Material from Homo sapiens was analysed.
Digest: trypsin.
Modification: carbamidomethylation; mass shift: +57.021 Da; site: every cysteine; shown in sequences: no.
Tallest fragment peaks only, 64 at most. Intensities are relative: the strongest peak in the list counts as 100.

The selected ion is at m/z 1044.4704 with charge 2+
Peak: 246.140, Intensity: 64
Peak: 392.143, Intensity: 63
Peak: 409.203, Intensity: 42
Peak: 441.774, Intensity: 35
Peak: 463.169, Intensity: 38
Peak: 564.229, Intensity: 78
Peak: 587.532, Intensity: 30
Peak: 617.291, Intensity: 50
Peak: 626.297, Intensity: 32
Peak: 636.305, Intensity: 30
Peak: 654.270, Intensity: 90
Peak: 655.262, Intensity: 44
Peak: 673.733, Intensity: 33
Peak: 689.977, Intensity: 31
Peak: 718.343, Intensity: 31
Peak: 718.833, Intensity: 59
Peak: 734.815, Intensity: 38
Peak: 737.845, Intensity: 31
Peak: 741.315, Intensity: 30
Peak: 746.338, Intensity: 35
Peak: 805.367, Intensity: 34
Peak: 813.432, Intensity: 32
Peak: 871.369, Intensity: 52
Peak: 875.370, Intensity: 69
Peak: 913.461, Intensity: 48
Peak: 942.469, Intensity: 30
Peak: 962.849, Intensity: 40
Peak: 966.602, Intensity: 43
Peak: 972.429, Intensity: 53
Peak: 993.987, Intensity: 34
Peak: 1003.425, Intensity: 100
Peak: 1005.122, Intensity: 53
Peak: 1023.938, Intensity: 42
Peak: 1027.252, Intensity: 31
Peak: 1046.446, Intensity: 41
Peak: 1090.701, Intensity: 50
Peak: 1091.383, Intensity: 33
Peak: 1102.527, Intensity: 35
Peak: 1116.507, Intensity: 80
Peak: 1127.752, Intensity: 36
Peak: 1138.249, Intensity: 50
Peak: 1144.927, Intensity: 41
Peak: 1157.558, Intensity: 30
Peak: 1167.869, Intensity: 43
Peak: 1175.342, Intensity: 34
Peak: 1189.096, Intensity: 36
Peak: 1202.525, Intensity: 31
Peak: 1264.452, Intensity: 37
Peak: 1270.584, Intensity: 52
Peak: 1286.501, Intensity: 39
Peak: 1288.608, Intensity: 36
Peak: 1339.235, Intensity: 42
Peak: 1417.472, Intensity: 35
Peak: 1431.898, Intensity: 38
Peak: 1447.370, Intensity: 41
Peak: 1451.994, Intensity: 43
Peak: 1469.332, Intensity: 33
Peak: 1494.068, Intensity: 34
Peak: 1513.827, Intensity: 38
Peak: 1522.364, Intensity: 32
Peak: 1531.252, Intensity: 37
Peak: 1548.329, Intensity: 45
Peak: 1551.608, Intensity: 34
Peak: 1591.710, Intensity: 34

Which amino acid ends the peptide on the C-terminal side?
Glutamine, Q.

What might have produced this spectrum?
VGTDMLEEQITAFEDYVQ
Probability correct: 0.99

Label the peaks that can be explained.
* 1003.425 = b9+
* 1116.507 = b10+
* 875.370 = b8+
* 246.140 = y2+
* 392.143 = internal-FED
* 972.429 = y8+
* 871.369 = y7+
* 1270.584 = b12-H2O+
* 617.291 = b6+
* 409.203 = y3+
* 1288.608 = b12+
* 746.338 = b7+

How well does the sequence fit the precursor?
Against the calculated m/z of 1044.4775, the error is -6.8 ppm.

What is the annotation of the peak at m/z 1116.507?
m/z 1116.507, ion b10+, the first 10 residues (VGTDMLEEQI), charge 1+.